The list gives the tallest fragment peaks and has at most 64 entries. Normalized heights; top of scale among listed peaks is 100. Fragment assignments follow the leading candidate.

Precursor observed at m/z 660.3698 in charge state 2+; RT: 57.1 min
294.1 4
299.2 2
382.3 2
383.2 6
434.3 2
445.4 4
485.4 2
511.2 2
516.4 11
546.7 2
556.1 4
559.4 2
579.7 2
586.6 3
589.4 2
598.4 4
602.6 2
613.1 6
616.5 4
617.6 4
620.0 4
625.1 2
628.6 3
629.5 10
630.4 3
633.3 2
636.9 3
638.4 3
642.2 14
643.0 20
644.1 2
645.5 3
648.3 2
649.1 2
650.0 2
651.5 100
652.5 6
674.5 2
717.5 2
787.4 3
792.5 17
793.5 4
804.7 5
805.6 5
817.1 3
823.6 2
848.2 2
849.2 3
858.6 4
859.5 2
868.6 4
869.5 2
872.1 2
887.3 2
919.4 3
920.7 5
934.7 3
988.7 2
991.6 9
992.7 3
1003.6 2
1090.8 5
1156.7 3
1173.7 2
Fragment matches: 445.4 y4; 516.4 y5; 629.5 y6; 792.5 y7; 920.7 y8; 991.6 y9; 1090.8 y10; 1003.6 b9; 382.3 b4-H2O; 383.2 b4-NH3; 674.5 b6-NH3; 787.4 b7-NH3; 858.6 b8-NH3; 1156.7 b11-NH3; 651.5 p-H2O^2; 630.4 y6 iso1; 793.5 y7 iso1; 859.5 b8-NH3 iso1; 992.7 y9 iso1
Best hit: QTVAQYIAQVAK - high
Chemical formula: C59H98N16O18 | Calculated monoisotopic mass: 1318.7245 Da | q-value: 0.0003 | Organism: Butyrivibrio fibrisolvens | Order not shown by the fragments: Q1-T2, V10-K12

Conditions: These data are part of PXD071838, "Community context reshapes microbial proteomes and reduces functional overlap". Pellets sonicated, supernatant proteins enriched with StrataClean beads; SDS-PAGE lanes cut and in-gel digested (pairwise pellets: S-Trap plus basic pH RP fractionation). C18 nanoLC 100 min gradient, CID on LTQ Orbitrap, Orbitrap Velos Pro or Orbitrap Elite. Proteins were subjected to digestion with trypsin. Fragmentation = CID. Fragments were measured at unit resolution, so match them within 0.5 m/z.